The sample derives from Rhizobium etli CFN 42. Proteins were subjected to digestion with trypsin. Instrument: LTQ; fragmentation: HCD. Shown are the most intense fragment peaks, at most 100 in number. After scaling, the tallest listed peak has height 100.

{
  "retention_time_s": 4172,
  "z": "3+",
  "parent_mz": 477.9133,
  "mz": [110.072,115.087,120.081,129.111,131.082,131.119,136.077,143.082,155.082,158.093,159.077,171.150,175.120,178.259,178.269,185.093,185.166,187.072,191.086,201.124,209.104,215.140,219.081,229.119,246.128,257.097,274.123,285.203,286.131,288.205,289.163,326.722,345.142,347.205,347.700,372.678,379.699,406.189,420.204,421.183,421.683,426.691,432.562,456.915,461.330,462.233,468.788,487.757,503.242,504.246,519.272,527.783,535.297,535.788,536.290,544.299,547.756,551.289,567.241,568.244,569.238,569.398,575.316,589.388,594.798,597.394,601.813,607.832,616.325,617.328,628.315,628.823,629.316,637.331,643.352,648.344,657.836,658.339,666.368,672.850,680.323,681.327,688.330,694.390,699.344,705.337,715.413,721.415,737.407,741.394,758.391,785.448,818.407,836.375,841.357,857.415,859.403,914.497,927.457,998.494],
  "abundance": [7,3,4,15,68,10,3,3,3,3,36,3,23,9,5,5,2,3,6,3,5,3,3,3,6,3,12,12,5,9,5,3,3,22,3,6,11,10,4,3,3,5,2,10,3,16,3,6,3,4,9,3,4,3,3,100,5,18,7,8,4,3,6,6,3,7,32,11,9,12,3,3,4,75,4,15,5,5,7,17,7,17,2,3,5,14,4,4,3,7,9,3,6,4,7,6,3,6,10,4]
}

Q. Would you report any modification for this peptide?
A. No, there is none to report.

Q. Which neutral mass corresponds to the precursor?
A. First m/z − 1.00728, then × 3: 1430.718 Da.

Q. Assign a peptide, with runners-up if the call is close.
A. SAADIRNELDATR 0.99

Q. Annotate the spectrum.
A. y1 175.120, y3 347.205, y4 462.233, y5 575.316, y7 818.407, y8++ 487.757, y9++ 544.299, y10++ 601.813, y11++ 637.331, y12++ 672.850, b2 159.077, b4 345.142, b8 857.415, b12++ 629.316, y1-NH3 158.093, y9-H2O++ 535.297, y9-NH3++ 535.788, y11-NH3++ 628.823, b8-H2O++ 420.204, a2 131.082, int(AA-CO) 115.087, int(AA) 143.082, int(AD) 187.072, int(DI-CO) 201.124, int(DI) 229.119, y9-NH3++ M+1 536.290

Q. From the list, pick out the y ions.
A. y1, y3, y4, y5, y7, y8, y9, y10, y11 and y12.

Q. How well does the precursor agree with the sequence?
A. m/z calculated: 477.9111. Resulting error: +4.7 ppm.